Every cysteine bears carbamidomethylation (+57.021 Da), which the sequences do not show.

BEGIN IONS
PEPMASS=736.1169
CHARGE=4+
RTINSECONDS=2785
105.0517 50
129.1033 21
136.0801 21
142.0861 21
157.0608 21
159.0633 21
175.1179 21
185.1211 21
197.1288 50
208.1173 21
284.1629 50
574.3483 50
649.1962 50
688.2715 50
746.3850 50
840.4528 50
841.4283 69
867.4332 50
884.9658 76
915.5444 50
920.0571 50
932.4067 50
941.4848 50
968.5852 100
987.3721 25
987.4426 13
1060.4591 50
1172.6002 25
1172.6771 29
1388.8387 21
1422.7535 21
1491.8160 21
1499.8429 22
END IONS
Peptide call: GCGNEGIIQMISSTASYSLGEIVEAARK [weak]
Observed mass: 2940.438 Da
What each peak is:
884.9658 y17++
841.4283 y16++
688.2715 b7
941.4848 y18++
1060.4591 b10
1172.6771 y11
129.1033 y1-H2O
1422.7535 y13

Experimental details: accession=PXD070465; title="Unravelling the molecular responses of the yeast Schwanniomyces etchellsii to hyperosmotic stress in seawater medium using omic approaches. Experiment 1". Cells lysed, protein cleaned on 1D SDS-PAGE gel, trypsin digestion; nanoLC C18, 45 min gradient, TripleTOF 6600plus in SWATH mode, spectral library from gel slices. Conditions of this sample: organism: Schwanniomyces etchellsii; strain: CECT 11406; material: yeast cells. The protein sample was treated with trypsin for digestion. Acquired on TripleTOF 6600+.